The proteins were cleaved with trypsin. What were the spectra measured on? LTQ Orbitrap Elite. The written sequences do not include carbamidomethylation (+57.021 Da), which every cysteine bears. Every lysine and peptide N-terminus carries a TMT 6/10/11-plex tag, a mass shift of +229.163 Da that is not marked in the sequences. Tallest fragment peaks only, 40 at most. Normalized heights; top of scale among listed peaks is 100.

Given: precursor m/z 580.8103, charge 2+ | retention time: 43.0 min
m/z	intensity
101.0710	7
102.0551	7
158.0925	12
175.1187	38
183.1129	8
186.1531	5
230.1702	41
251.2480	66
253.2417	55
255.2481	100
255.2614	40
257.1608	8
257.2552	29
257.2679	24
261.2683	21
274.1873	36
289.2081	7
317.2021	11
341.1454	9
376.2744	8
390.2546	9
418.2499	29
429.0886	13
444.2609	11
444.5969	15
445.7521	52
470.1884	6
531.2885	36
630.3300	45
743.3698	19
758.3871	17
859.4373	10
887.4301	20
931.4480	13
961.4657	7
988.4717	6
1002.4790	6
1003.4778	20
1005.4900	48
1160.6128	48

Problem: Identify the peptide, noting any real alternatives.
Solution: STPDQEVR (prob. 99%)

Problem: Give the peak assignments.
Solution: 101.07 = immonium Q, 102.06 = immonium E, 158.09 = y1-NH3, 175.12 = y1, 230.17 = cleaved tag, 257.16 = y2-NH3, 274.19 = y2, 289.21 = a1, 317.20 = b1, 341.15 = int PDQ, 390.25 = a2, 418.25 = b2, 470.19 = int PDQE, 531.29 = y4, 630.33 = b4, 743.37 = y6, 758.39 = b5, 859.44 = a6, 887.43 = b6, 1160.61 = parent

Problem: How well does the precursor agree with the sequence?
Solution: Calc. m/z 580.8091, error +2.1 ppm.